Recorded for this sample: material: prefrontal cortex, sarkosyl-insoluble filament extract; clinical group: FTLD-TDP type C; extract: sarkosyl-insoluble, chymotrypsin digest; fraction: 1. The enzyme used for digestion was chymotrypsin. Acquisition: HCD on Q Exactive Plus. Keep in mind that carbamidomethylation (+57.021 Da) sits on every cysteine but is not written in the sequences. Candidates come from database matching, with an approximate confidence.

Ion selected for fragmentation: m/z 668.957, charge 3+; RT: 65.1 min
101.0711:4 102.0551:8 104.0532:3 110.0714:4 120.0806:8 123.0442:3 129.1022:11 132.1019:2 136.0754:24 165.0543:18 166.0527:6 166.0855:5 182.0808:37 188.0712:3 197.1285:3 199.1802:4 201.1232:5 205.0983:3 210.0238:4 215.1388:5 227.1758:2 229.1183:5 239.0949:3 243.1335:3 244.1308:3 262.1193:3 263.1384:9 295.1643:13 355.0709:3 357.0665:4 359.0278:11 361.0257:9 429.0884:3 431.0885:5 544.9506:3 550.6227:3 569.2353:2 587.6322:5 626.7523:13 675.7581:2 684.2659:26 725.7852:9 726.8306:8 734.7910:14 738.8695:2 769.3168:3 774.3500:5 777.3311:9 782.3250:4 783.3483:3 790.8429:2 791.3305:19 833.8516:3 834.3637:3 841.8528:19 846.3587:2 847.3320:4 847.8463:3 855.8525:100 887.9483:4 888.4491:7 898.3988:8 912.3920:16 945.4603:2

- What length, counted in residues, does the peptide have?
  15 residues.

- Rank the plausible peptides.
  RECERDYQDDTLELY 0.99

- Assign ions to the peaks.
  101.0711 immonium Q, 102.0551 immonium E, 136.0754 immonium Y, 182.0808 y1, 197.1285 int(TL-H2O), 215.1388 int(TL), 243.1335 int(LE), 295.1643 y2, 569.2353 b8^2+, 626.7523 b9^2+, 675.7581 b10-NH3^2+, 684.2659 b10^2+, 725.7852 b11-H2O^2+, 734.7910 b11^2+, 782.3250 b12-H2O^2+, 791.3305 b12^2+, 847.3320 b13-NH3^2+, 855.8525 b13^2+, 912.3920 b14^2+

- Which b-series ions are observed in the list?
  b8, b9, b10, b11, b12, b13 and b14.

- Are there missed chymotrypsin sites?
  Uncut after Y7, L12 and L14; total 3.

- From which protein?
  YLP motif-containing protein 1 (YLPM1, P49750), residues 1228 to 1242.

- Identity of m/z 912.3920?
  For m/z 912.3920, the assignment is b14^2+: the first 14 residues (RECERDYQDDTLEL), charge 2+.